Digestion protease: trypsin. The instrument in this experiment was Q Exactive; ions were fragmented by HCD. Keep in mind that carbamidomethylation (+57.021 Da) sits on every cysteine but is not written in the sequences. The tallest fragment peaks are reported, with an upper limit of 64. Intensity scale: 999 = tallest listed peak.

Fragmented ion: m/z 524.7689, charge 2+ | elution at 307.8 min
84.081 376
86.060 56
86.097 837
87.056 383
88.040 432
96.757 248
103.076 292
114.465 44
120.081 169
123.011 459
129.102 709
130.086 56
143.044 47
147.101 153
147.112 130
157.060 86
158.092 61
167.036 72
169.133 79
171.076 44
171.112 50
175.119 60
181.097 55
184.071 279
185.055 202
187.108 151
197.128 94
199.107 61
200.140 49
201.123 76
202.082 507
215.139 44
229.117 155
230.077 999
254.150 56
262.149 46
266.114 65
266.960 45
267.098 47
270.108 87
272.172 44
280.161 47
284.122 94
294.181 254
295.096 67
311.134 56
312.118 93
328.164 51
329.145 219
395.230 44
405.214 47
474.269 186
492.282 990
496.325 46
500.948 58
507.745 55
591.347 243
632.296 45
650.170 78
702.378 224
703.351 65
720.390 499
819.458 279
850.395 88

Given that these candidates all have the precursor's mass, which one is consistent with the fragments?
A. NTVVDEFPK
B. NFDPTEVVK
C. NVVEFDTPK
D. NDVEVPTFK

NDVEVPTFK, labeled D.

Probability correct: 0.99
Peak annotations:
b2	230.077
y4	492.282
y1-H2O	129.102
a2	202.082
y6	720.390
D immonium	88.040
a1	87.056
K-NH3 immonium	84.081
y7	819.458
y2	294.181
y5	591.347
y6-H2O	702.378
b3	329.145
y4-H2O	474.269
F immonium	120.081
internal VE	229.117
y1	147.112
internal VP	197.128
b3-NH3	312.118
internal VP-CO	169.133
internal VE-CO	201.123
internal PT	199.107
b3-H2O	311.134
y1-NH3	130.086
internal PT-H2O	181.097
internal PT-CO	171.112
y3	395.230